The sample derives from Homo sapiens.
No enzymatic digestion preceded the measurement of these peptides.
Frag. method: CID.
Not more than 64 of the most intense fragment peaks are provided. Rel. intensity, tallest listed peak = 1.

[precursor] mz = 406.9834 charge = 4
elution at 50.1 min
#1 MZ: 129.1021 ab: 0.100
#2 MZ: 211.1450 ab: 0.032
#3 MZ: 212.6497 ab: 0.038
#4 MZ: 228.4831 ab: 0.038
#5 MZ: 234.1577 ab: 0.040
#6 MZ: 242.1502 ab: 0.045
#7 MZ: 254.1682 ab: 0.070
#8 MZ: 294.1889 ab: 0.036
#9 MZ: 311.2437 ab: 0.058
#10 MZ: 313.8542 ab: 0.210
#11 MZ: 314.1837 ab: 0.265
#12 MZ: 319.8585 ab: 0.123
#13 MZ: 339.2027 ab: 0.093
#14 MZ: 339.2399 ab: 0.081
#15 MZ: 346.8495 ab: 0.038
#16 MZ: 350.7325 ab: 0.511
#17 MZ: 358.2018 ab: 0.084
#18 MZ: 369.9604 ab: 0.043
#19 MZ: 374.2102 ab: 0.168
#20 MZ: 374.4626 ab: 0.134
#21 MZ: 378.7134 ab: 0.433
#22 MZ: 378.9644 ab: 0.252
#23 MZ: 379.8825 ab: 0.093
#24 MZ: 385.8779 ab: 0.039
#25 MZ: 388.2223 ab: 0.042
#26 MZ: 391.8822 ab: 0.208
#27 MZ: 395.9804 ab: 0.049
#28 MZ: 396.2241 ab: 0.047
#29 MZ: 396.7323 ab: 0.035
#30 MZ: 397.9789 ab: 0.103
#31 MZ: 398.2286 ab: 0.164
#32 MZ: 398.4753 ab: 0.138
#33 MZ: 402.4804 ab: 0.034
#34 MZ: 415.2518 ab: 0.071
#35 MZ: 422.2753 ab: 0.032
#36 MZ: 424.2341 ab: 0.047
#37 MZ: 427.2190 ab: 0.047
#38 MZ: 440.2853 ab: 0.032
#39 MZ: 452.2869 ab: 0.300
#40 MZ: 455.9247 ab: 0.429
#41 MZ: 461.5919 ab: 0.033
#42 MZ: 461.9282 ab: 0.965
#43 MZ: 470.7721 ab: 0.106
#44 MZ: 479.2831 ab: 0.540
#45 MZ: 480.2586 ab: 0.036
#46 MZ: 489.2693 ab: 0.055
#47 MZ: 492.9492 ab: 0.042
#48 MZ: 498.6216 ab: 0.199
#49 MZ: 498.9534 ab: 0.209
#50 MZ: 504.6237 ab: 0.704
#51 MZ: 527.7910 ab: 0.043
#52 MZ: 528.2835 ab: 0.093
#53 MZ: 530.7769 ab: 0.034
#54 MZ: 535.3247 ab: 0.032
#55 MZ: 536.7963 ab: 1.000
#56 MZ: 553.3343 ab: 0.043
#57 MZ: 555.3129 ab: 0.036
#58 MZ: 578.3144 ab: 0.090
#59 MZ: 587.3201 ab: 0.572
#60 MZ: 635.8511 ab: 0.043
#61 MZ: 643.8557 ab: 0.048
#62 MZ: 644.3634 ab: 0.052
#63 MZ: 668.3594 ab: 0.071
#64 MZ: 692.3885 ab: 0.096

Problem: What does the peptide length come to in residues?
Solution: It has 13 residues.

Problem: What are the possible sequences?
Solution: (ac)-AKPLTDQEKRRQI
Confidence in the match: very strong, 99%

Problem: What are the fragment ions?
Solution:
211.15 → int PL
234.16 → y5³⁺
242.15 → b2
319.86 → y7³⁺
339.20 → b3
339.24 → int KPL
350.73 → y5²⁺
358.20 → y8³⁺
391.88 → y9³⁺
402.48 → parent-H2O⁴⁺
415.25 → y6²⁺
427.22 → int PLTD
440.29 → int KPLT
452.29 → b4
455.92 → b11³⁺
461.93 → y11³⁺
470.77 → y7-NH3²⁺
479.28 → y7²⁺
504.62 → y12³⁺
527.79 → y8-H2O²⁺
528.28 → y8-NH3²⁺
535.32 → b5-H2O
536.80 → y8²⁺
553.33 → b5
578.31 → y9-H2O²⁺
587.32 → y9²⁺
643.86 → y10²⁺
644.36 → y10²⁺ iso1
668.36 → b6
692.39 → y11²⁺